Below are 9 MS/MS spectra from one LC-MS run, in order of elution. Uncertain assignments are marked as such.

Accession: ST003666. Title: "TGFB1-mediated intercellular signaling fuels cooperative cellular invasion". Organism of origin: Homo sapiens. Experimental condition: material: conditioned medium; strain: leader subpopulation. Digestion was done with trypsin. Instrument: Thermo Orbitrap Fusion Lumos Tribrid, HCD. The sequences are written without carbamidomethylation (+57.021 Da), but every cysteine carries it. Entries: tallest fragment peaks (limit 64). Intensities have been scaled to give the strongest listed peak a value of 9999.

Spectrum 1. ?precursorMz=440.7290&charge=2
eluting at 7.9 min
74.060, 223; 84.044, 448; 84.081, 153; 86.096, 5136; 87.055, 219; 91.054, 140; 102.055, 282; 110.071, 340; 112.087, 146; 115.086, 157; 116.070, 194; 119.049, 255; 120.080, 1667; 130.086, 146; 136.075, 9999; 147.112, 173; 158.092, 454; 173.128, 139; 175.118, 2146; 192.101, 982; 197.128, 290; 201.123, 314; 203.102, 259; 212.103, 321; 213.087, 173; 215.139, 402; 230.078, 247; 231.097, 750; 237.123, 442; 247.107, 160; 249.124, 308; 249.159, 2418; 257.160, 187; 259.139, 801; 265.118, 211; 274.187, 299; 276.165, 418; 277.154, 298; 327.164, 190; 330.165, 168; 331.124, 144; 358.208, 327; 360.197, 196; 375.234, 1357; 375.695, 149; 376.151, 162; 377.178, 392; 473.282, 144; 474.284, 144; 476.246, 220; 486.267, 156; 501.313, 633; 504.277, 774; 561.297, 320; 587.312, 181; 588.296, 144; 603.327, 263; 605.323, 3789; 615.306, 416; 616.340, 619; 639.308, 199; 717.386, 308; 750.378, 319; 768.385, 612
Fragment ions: 175.118 y1+ +R, 274.187 y2+ +V, 501.313 y4+ +NL, 616.340 y5+ +D, 717.386 y6+ +T, 265.118 b2+ +YT, 158.092 y1-NH3+, 257.160 y2-NH3+, 247.107 b2-H2O+, 237.123 a2+, 230.078 internal-DN, 331.124 internal-TDN, 74.060 immonium T, 86.096 immonium L/I, 87.055 immonium N, 112.087 immonium R-NH3, 136.075 immonium Y
Potential peptides:
- YTDNLVR: moderate, 70%
- none of these: very weak, 30%
Observed mass: 879.443 Da

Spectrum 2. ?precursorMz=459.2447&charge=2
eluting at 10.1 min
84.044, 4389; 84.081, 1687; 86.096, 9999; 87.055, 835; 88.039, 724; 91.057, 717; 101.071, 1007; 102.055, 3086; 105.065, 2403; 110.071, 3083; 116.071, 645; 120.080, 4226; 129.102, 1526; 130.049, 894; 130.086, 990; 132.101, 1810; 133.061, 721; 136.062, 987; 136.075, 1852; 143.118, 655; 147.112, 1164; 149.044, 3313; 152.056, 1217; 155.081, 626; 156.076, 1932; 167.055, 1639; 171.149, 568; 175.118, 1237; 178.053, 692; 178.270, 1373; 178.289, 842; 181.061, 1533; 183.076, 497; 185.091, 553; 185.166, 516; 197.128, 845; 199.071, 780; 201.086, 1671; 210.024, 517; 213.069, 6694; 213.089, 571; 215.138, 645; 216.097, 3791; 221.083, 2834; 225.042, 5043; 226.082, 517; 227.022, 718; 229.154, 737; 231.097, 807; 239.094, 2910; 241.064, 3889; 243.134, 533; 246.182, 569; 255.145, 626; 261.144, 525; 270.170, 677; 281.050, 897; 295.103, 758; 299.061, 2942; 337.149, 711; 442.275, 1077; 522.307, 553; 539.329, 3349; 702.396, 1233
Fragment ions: 175.118 y1+ +R, 442.275 y4+ +PLG, 539.329 y5+ +P, 270.170 y5++, 702.396 y6+ +Y, 216.097 b2+ +SQ, 522.307 y5-NH3+, 199.071 b2-NH3+, 84.044 immonium Q-NH3, 86.096 immonium L/I, 101.071 immonium Q, 136.075 immonium Y
Potential peptides:
- SQYPPLGR: weak, 55%
- none of these: weak, 45%
Observed mass: 916.475 Da

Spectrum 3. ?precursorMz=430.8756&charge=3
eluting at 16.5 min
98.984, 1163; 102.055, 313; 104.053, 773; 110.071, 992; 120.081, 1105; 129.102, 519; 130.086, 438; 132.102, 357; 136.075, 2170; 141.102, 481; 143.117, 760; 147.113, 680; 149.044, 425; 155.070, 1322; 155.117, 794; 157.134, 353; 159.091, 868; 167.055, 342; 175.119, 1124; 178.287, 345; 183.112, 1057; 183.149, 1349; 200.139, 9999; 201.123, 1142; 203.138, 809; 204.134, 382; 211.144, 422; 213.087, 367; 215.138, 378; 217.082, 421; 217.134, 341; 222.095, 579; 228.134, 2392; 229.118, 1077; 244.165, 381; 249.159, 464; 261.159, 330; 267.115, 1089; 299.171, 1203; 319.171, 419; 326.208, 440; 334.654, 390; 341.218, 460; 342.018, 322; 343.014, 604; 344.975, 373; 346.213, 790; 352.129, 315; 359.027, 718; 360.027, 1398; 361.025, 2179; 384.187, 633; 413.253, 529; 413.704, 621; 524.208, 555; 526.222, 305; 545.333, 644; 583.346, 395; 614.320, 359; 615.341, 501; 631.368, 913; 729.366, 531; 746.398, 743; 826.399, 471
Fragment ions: 147.113 y1+ +K, 204.134 y2+ +G, 614.320 y6+, 826.399 y8+ +PD, 413.704 y8++, 352.129 b3+ +MYG, 129.102 y1-H2O+, 130.086 y1-NH3+, 267.115 a2+, 104.053 immonium M, 110.071 immonium H, 136.075 immonium Y
Potential peptides:
- MYGLPDSSHVGK: moderate, 80%
- none of these: very weak, 20%
Observed mass: 1289.605 Da

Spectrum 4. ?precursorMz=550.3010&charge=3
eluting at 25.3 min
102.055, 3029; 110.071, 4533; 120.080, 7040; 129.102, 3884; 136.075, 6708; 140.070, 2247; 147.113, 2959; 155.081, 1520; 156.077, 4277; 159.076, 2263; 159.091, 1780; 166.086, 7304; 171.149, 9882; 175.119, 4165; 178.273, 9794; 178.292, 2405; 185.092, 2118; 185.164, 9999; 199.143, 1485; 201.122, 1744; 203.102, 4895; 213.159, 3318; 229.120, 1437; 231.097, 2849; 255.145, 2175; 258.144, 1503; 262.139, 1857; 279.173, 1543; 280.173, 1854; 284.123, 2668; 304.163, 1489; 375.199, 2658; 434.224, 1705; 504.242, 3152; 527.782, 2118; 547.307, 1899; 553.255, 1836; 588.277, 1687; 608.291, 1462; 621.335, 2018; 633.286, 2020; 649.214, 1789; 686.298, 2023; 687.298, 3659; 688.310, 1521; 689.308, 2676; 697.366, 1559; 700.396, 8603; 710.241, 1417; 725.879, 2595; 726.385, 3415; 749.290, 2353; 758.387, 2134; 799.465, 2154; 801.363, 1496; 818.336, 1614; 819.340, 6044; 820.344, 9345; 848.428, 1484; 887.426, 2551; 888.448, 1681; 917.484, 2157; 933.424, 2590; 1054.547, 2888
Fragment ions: 147.113 y1+ +K, 434.224 y4+ +SAE, 547.307 y5+ +L, 917.484 y8+ +EQL, 1054.547 y9+ +H, 527.782 y9++, 697.366 y12++ +PEL, 725.879 y13++ +G, 199.143 b2+ +VV, 129.102 y1-H2O+, 258.144 y2-H2O+, 171.149 a2+, 102.055 immonium E, 110.071 immonium H, 726.385 y13++ iso1
Potential peptides:
- VVGPELHEQLLSAEK: strong, 95%
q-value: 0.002; Observed mass: 1647.881 Da; Stretches of unproven order: P4-L6, E8-L10, S12-E14

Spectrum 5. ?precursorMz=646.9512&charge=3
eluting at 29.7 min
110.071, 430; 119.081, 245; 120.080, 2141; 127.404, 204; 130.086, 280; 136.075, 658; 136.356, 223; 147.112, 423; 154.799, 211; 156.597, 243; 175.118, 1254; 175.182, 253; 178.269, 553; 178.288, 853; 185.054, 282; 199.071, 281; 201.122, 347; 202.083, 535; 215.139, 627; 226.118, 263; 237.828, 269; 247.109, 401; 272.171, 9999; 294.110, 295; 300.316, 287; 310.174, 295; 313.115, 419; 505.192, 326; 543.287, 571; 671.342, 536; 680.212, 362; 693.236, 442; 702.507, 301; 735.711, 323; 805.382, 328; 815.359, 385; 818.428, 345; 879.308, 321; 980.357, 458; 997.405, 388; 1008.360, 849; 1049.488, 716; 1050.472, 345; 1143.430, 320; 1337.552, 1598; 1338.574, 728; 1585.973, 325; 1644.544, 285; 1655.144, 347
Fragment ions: 175.118 y1+ +R, 272.171 y2+ +P, 543.287 y5+ +GVD, 671.342 y6+ +Q, 818.428 y7+ +F, 202.083 b2+ +NS, 693.236 b6+, 879.308 b8+ +EG, 1008.360 b9+ +E, 185.054 b2-NH3+, 980.357 a9+, 226.118 internal-PQ, 120.080 immonium F
Potential peptides:
- NSEPQDEGELFQGVDPR and a sodium ion in place of a proton (+21.982 Da), position not fixed by the fragments: strong, 90%
Observed mass: 1937.832 Da

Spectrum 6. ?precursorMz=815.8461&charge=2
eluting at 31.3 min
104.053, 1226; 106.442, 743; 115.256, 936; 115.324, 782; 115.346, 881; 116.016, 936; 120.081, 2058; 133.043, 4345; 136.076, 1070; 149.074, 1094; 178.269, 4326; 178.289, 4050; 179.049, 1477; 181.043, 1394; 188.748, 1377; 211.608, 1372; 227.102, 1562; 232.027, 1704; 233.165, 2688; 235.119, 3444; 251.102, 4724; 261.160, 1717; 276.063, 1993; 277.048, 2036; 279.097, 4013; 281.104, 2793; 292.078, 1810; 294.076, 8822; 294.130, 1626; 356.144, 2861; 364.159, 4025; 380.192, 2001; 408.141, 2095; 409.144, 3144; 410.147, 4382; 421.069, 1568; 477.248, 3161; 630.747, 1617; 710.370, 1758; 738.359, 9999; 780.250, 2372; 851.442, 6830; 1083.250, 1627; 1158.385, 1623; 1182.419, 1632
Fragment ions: 294.076 y2+ +CD, 780.250 y6+, 261.160 b2+ +IF, 738.359 b6+, 851.442 b7+ +I, 276.063 y2-H2O+, 233.165 a2+, 356.144 internal-PEE, 364.159 internal-PHE, 380.192 internal-HEI, 477.248 internal-PHEI, 104.053 immonium M, 120.081 immonium F, 133.043 immonium C(cam)
Potential peptides:
- IFNPHEIPEEMCD: moderate, 70%
- none of these: very weak, 30%
Observed mass: 1629.678 Da

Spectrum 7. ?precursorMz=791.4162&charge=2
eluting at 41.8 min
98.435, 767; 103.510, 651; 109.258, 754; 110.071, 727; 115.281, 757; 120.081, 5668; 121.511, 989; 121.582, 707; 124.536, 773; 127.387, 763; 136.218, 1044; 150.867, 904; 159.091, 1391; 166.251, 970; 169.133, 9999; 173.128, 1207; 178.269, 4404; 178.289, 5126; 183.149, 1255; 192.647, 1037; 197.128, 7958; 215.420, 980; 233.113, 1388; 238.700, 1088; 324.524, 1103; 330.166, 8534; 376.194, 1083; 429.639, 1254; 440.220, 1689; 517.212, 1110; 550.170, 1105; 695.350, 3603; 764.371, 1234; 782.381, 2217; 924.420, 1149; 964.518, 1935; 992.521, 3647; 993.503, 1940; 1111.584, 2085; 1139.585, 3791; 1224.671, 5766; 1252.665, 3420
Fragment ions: 233.113 y2+ +VD, 330.166 y3+ +P, 695.350 b6+, 782.381 b7+ +S, 440.220 b8++ +P, 992.521 b9+ +I, 1139.585 b10+ +F, 1252.665 b11+ +L, 764.371 b7-H2O+, 964.518 a9+, 1111.584 a10+, 1224.671 a11+, 120.081 immonium F
Potential peptides:
- RPTPQDSPIFLPVD: very strong, 99%
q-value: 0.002; Observed mass: 1580.818 Da; Stretches of unproven order: R1-D6, V13-D14

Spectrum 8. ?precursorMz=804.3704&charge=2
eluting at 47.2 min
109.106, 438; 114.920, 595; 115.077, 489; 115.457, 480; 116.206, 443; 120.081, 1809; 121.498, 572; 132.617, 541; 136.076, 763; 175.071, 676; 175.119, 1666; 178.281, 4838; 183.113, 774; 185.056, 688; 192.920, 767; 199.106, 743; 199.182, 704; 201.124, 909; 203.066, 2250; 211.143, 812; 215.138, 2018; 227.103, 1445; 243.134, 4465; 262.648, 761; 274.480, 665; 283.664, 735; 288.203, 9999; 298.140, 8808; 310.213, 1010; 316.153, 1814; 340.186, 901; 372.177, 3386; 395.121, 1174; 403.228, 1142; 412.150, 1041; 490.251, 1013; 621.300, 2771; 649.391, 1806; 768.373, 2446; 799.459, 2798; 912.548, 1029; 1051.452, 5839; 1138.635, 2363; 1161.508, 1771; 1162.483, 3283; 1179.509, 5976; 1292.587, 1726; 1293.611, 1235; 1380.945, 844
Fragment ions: 175.119 y1+ +R, 288.203 y2+ +L, 403.228 y3+ +D, 621.300 y5+ +SM, 768.373 y6+ +F, 1051.452 y9+ +D(-18.01)GE, 1179.509 y10+ +Q, 1292.587 y11+ +L, 203.066 b2+ +DS, 316.153 b3+ +L, 1161.508 y10-H2O+, 1162.483 y10-NH3+, 185.056 b2-H2O+, 298.140 b3-H2O+, 175.071 a2+, 183.113 internal-SL-H2O, 201.124 internal-SL, 120.081 immonium F
Potential peptides:
- DSLLQD(-18.01)GEFSMDLR: moderate, 70%
- DSLLQDGE(-18.01)FSMDLR: very weak, 15%
Positional isomers that this scan does not fully resolve.
Observed mass: 1606.726 Da

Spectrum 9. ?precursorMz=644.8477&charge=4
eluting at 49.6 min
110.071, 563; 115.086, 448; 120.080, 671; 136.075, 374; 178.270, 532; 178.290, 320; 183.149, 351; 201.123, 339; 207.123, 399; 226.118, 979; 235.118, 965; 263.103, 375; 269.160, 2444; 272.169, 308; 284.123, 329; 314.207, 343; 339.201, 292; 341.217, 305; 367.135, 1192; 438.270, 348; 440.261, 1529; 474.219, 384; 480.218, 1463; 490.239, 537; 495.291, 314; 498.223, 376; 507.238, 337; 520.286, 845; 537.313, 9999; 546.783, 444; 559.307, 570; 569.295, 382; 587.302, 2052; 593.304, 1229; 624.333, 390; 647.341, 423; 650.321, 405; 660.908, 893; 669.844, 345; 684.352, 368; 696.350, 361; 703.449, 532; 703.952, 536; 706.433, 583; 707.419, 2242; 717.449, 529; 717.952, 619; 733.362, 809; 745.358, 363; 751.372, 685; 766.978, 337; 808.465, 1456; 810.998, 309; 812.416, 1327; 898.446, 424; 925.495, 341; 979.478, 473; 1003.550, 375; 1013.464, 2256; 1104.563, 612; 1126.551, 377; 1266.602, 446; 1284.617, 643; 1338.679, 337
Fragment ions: 1104.563 y10+, 1338.679 y12+ +PH, 669.844 y12++, 474.219 b4+, 587.302 b5+ +L, 684.352 b6+ +P, 812.416 b7+ +Q, 925.495 b8+ +L, 569.295 b5-H2O+, 559.307 a5+, 110.071 immonium H
Potential peptides:
- KTDELPQLVTLPHPNLHGPEILD: strong, 90%
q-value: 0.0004; Observed mass: 2575.362 Da; Stretches of unproven order: K1-E4, V9-L11, P12-H13, P14-D23